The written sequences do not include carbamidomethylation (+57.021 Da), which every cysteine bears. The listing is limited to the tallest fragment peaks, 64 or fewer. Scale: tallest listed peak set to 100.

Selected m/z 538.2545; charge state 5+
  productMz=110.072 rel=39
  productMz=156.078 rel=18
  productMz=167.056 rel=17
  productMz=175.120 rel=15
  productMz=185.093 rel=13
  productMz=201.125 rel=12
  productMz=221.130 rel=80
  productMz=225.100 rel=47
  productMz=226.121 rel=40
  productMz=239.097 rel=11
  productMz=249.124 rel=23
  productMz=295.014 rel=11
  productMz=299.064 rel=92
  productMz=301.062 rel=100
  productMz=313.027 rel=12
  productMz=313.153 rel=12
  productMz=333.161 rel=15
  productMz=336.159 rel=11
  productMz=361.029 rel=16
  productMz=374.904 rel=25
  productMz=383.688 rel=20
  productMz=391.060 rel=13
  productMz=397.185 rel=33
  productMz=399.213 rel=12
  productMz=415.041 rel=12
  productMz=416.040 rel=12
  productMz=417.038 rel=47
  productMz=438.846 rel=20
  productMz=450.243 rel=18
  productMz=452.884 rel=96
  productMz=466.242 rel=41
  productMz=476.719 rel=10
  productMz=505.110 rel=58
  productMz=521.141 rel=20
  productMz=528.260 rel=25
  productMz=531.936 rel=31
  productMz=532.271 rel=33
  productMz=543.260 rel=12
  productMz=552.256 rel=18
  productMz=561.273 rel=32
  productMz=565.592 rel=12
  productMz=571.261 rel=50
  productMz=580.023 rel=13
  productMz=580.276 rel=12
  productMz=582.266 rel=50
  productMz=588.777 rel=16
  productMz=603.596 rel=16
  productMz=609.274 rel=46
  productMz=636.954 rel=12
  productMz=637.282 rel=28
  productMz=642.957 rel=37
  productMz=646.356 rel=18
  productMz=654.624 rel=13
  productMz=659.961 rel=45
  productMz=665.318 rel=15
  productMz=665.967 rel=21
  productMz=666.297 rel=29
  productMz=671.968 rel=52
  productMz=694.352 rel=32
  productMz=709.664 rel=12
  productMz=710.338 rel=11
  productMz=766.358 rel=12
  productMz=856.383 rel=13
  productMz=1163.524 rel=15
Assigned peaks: y1 +R 175.12; y3 +SH 399.21; y4 +E 528.26; y5 +H 665.32; y5^2 333.16; y6 +T 766.36; y6^2 383.69; y8^2 +GE 476.72; y10 +PN 1163.52; y10^2 582.27; y14^3 552.26; y15^2 +G 856.38; y15^3 571.26; y16^3 +N 609.27; y17^3 +T 642.96; y18^3 +S 671.97; y19^3 +I 709.66; b2 +TF 249.12; b3 +S 336.16; b5 +PQ 561.27; y11-H2O^2 637.28; b5-H2O 543.26; a2 221.13; internal-SPQ 313.15; internal-QPNG 397.19; imm. H 110.07
Likeliest peptide: TFSPQISTNGPEHQPNGETHESHR
Estimated confidence: confident
Mods: none
Molecular formula: C112H167N37O41
Calculated mass: 2686.2120 Da
Error: +9.0 ppm
Protein: Calcium-activated chloride channel regulator 2 (CLCA2, Q9UQC9)
Observed mass: 2686.236 Da

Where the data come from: Sample organism: Homo sapiens. Fragmentation was carried out by HCD.